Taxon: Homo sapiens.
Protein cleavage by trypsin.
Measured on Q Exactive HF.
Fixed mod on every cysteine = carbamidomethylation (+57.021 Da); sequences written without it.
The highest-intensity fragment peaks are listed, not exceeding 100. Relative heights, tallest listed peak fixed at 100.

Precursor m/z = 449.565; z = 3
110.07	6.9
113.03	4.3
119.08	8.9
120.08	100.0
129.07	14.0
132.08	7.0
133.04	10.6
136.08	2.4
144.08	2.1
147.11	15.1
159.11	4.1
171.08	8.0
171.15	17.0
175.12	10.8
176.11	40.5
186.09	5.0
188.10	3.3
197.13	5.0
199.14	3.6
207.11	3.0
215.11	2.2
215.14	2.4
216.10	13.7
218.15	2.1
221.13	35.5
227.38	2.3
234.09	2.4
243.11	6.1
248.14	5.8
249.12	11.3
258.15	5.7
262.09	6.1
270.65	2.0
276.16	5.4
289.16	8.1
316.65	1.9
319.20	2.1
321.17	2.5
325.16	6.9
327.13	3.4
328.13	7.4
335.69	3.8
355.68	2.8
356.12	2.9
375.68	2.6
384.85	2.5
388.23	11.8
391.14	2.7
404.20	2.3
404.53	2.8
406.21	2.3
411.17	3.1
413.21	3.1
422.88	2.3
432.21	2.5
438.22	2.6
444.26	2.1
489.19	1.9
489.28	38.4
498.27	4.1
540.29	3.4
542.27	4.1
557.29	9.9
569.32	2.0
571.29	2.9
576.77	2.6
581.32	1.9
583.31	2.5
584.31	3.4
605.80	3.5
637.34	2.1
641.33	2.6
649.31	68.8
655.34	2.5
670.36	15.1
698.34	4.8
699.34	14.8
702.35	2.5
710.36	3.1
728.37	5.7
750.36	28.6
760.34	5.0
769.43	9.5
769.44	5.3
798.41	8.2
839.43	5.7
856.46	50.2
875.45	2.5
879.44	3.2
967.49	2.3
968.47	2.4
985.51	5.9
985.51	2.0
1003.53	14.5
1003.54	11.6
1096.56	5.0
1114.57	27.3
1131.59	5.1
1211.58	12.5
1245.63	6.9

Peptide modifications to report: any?
Negative.

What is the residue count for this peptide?
Length: 11 residues.

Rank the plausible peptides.
1) TNQFSVTRHEK 0.99

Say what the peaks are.
120.08 is Imm-F, 856.46 is y7, 1114.57 is y9-NH3, 670.36 is y5, 147.11 is y1, 1003.53 is y8, 216.10 is b2, 557.29 is y9-H2O++, 769.43 is y6, 1245.63 is y10, 110.07 is Imm-H, 258.15 is y2-H2O, 839.43 is y7-NH3, 1131.59 is y9, 335.69 is y5++, 327.13 is b3-NH3, 188.10 is a2, 413.21 is y3, 207.11 is y3++, 444.26 is internal SVTR, 985.51 is y8-H2O, 569.32 is y4
Probable second peptide in the scan: FTCTVNR (2+, m/z 449.22): 175.12 is y1, 249.12 is b2, 289.16 is y2, 388.23 is y3, 489.28 is y4, 649.31 is y5, 750.36 is y6